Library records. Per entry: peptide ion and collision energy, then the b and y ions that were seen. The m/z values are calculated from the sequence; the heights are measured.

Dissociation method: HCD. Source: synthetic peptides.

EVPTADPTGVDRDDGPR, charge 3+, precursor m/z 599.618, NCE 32
- 175.119;7.2 y1+
- 229.118;5.5 b2+
- 329.193;25.6 y3+
- 358.178;2.9 y6++
- 427.219;2.4 b4+
- 444.220;6.9 y4+
- 592.786;100.0 y11++
- 650.300;9.7 y12++
- 685.818;34.1 y13++
- 736.342;47.9 y14++
- 784.869;50.0 y15++

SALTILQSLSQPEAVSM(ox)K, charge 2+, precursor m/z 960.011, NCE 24
- 147.113;4.3 y1+
- 159.076;1.5 b2+
- 272.160;6.5 b3+
- 294.148;6.2 y2+
- 373.208;18.2 b4+
- 381.180;66.6 y3+
- 480.249;18.0 y4+
- 486.292;26.9 b5+
- 551.286;10.9 y5+
- 599.376;20.5 b6+
- 660.827;2.3 y12++
- 680.328;2.7 y6+
- 717.369;2.2 y13++
- 727.435;12.0 b7+
- 773.911;1.9 y14++
- 777.381;100.0 y7+
- 814.467;13.2 b8+
- 824.435;2.3 y15++
- 880.977;2.4 y16++
- 905.440;21.4 y8+
- 927.551;10.4 b9+
- 992.472;64.3 y9+
- 1014.583;9.3 b10+
- 1105.556;21.3 y10+
- 1142.642;11.3 b11+
- 1192.588;47.7 y11+
- 1320.646;34.0 y12+
- 1368.737;1.0 b13+
- 1433.730;29.0 y13+
- 1439.774;1.9 b14+
- 1538.842;5.1 b15+
- 1546.815;5.4 y14+
- 1647.862;1.4 y15+

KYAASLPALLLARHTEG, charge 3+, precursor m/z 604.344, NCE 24
- 205.082;2.7 y2+
- 292.166;20.7 b2+
- 300.148;0.9 y5++
- 306.130;10.5 y3+
- 335.667;2.8 y6++
- 363.203;6.2 b3+
- 366.208;5.6 b7++
- 392.209;11.0 y7++
- 401.727;8.1 b8++
- 434.240;4.4 b4+
- 443.188;8.5 y4+
- 448.751;13.3 y8++
- 458.269;10.4 b9++
- 505.293;10.8 y9++
- 514.811;11.5 b10++
- 571.353;3.8 b11++
- 589.338;32.3 y11++
- 634.356;14.1 b6+
- 645.880;5.9 y12++
- 670.327;38.0 y6+
- 684.922;7.4 b13++
- 689.396;18.1 y13++
- 724.915;25.2 y14++
- 753.451;17.4 b14++
- 760.433;91.0 y15++
- 783.411;34.1 y7+
- 802.446;19.9 b8+
- 803.975;5.2 b15++
- 841.965;100.0 y16++
- 896.495;15.0 y8+
- 915.530;18.2 b9+
- 1009.579;2.6 y9+
- 1028.614;7.9 b10+
- 1080.616;2.3 y10+
- 1177.669;9.8 y11+

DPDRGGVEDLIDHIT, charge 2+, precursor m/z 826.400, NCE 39
- 120.066;0.6 y1+
- 213.087;4.6 b2+
- 233.150;3.6 y2+
- 328.114;2.7 b3+
- 349.167;1.5 b7++
- 370.208;12.6 y3+
- 413.688;21.5 b8++
- 471.202;21.1 b9++
- 484.215;5.7 b4+
- 485.235;5.3 y4+
- 527.744;5.6 b10++
- 541.237;0.9 b5+
- 584.286;4.3 b11++
- 584.796;1.5 y11++
- 598.258;3.4 b6+
- 641.799;0.7 b12++
- 697.326;8.2 b7+
- 710.329;6.8 b13++
- 766.871;0.7 b14++
- 768.886;1.7 y14++
- 826.369;86.7 b8+
- 941.396;71.1 b9+
- 955.473;13.9 y8+
- 1054.480;27.0 b10+
- 1167.564;100.0 b11+
- 1168.584;33.3 y11+
- 1282.591;57.1 b12+
- 1419.650;0.7 b13+

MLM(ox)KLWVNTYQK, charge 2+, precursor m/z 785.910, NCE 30
- 147.113;39.3 y1+
- 245.132;53.9 b2+
- 275.171;40.0 y2+
- 392.167;48.8 b3+
- 438.235;40.3 y3+
- 520.262;11.5 b4+
- 539.282;12.2 y4+
- 633.346;27.9 b5+
- 653.325;63.0 y5+
- 663.847;28.5 y10++
- 752.394;42.9 y6+
- 918.494;11.1 b7+
- 938.473;100.0 y7+
- 1051.557;71.1 y8+
- 1133.585;10.0 b9+
- 1179.652;39.8 y9+

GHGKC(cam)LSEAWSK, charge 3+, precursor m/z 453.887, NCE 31
- 147.113;40.0 y1+
- 195.088;100.0 b2+
- 234.145;60.3 y2+
- 252.109;12.6 b3+
- 270.621;18.8 b5++
- 327.163;18.9 b6++
- 370.679;7.2 b7++
- 420.224;39.0 y3+
- 470.719;16.8 b9++
- 490.729;4.6 y8++
- 491.261;58.3 y4+
- 540.235;13.6 b5+
- 554.776;4.4 y9++
- 563.759;10.3 b10++
- 583.287;41.9 y10++
- 607.275;6.4 b11++
- 620.304;47.7 y5+
- 653.319;12.9 b6+
- 707.336;98.7 y6+
- 820.420;22.4 y7+
- 940.431;13.1 b9+
- 980.451;22.4 y8+

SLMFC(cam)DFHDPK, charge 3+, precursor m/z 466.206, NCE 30
- 147.113;12.8 y1+
- 201.123;25.2 b2+
- 244.166;100.0 y2+
- 332.164;1.6 b3+
- 359.193;2.3 y3+
- 459.692;1.9 y7++
- 496.251;3.3 y4+
- 533.227;6.5 y8++
- 598.747;7.3 y9++
- 643.320;4.0 y5+
- 758.347;7.0 y6+
- 901.358;0.8 b7+
- 918.377;16.5 y7+
- 1065.446;5.6 y8+

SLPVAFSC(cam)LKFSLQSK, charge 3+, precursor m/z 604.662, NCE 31
- 147.113;7.6 y1+
- 201.123;12.1 b2+
- 234.145;11.1 y2+
- 298.176;1.3 b3+
- 355.198;1.0 y6++
- 362.203;3.4 y3+
- 419.245;1.3 y7++
- 475.287;2.5 y4+
- 475.787;0.5 y8++
- 555.802;3.2 y9++
- 562.320;5.9 y5+
- 599.318;13.3 y10++
- 625.834;0.3 b11++
- 672.853;19.7 y11++
- 708.371;100.0 y12++
- 709.388;15.7 y6+
- 757.905;31.9 y13++
- 806.432;40.0 y14++
- 833.437;0.4 b15++
- 837.483;7.7 y7+
- 950.567;2.8 y8+
- 1110.598;2.5 y9+
- 1197.630;6.1 y10+
- 1250.660;0.7 b11+
- 1344.698;2.1 y11+
- 1415.735;2.8 y12+

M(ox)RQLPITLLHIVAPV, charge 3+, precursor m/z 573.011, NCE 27
- 118.086;0.4 y1+
- 215.139;85.8 y2+
- 273.147;1.4 b4++
- 286.176;11.7 y3+
- 304.144;0.2 b2+
- 321.673;6.1 b5++
- 378.215;1.0 b6++
- 428.739;2.2 b7++
- 432.202;0.9 b3+
- 485.281;2.6 b8++
- 541.823;2.4 b9++
- 545.286;7.4 b4+
- 586.874;0.2 y11++
- 610.353;42.1 b10++
- 635.388;2.0 y6+
- 666.895;44.0 b11++
- 716.429;53.2 b12++
- 748.472;4.5 y7+
- 751.947;100.0 b13++
- 755.423;2.2 b6+
- 800.474;0.6 b14++
- 856.471;1.0 b7+
- 861.556;1.0 y8+
- 962.603;1.8 y9+
- 969.555;1.6 b8+
- 1082.639;5.8 b9+
- 1219.698;0.3 b10+

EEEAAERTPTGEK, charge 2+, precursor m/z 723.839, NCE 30
- 147.113;58.3 y1+
- 259.092;46.0 b2+
- 276.155;20.6 y2+
- 333.177;51.6 y3+
- 388.135;33.2 b3+
- 434.225;17.0 y4+
- 459.172;19.4 b4+
- 494.757;9.4 y9++
- 530.275;49.0 y10++
- 531.277;47.9 y5+
- 594.796;100.0 y11++
- 632.325;17.0 y6+
- 659.318;58.6 y12++
- 788.426;41.1 y7+
- 815.353;14.3 b7+
- 916.401;35.8 b8+
- 917.469;51.6 y8+
- 988.506;80.4 y9+
- 1059.543;54.9 y10+
- 1114.501;29.4 b10+
- 1171.523;35.3 b11+
- 1188.585;56.7 y11+
- 1300.565;72.6 b12+
- 1317.628;8.9 y12+

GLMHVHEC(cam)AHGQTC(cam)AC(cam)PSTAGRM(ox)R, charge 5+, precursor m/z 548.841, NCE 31
- 171.113;12.9 b2+
- 175.119;5.7 y1+
- 297.820;5.8 y8+++
- 354.185;2.7 y6++
- 391.508;2.6 b10+++
- 397.701;5.9 y7++
- 402.695;2.6 b7++
- 439.212;4.1 b4+
- 446.227;100.0 y8++
- 453.201;10.1 b12+++
- 486.884;5.5 b13+++
- 504.555;6.0 y13+++
- 526.242;28.6 y9++
- 538.281;7.6 b5+
- 561.761;24.3 y10++
- 563.906;3.0 b15+++
- 569.249;3.9 y15+++
- 586.758;4.4 b10++
- 615.269;8.0 b11++
- 641.776;13.3 y11++
- 646.271;5.5 y17+++
- 679.298;15.6 b12++
- 692.300;16.1 y12++
- 729.822;10.3 b13++
- 734.972;14.8 y19+++
- 735.973;7.8 b20+++
- 756.329;3.9 y13++
- 767.995;10.5 y20+++
- 784.840;7.7 y14++
- 809.837;12.5 b14++
- 845.356;14.5 b15++
- 1035.450;3.7 b9+

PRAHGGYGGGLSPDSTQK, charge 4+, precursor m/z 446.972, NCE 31
- 138.089;0.7 y2++
- 147.113;7.0 y1+
- 231.632;0.9 b4++
- 232.129;0.7 y4++
- 254.161;1.1 b2+
- 260.143;1.1 b5++
- 275.171;3.0 y2+
- 288.654;4.3 b6++
- 338.169;44.0 y6++
- 370.185;3.5 b7++
- 370.853;6.0 b12+++
- 376.219;3.7 y3+
- 381.685;7.9 y7++
- 398.696;7.3 b8++
- 403.204;0.8 b13+++
- 427.207;19.9 b9++
- 455.718;100.0 b10++
- 462.257;4.4 b4+
- 463.251;15.9 y4+
- 512.260;19.9 b11++
- 519.279;1.9 b5+
- 555.776;8.8 b12++
- 576.300;2.6 b6+
- 578.278;20.8 y5+
- 675.331;40.5 y6+
- 739.363;2.3 b7+
- 762.363;4.8 y7+
- 796.385;1.4 b8+
- 853.406;1.2 b9+
- 910.428;19.1 b10+
- 1023.512;1.0 b11+

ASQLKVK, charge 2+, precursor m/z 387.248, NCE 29
- 147.113;45.2 y1+
- 159.076;50.5 b2+
- 246.181;42.8 y2+
- 287.135;18.0 b3+
- 308.213;12.4 y5++
- 351.729;89.2 y6++
- 374.276;43.7 y3+
- 400.219;9.9 b4+
- 487.360;100.0 y4+
- 615.419;53.7 y5+
- 627.382;12.2 b6+
- 702.451;52.3 y6+

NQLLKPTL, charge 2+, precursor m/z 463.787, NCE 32
- 132.102;15.4 y1+
- 233.150;11.6 y2+
- 243.109;49.4 b2+
- 286.194;0.4 y5++
- 330.202;100.0 y3+
- 342.736;0.7 y6++
- 356.193;18.7 b3+
- 458.297;41.3 y4+
- 469.277;2.6 b4+
- 571.381;31.9 y5+
- 684.465;16.2 y6+
- 812.524;0.4 y7+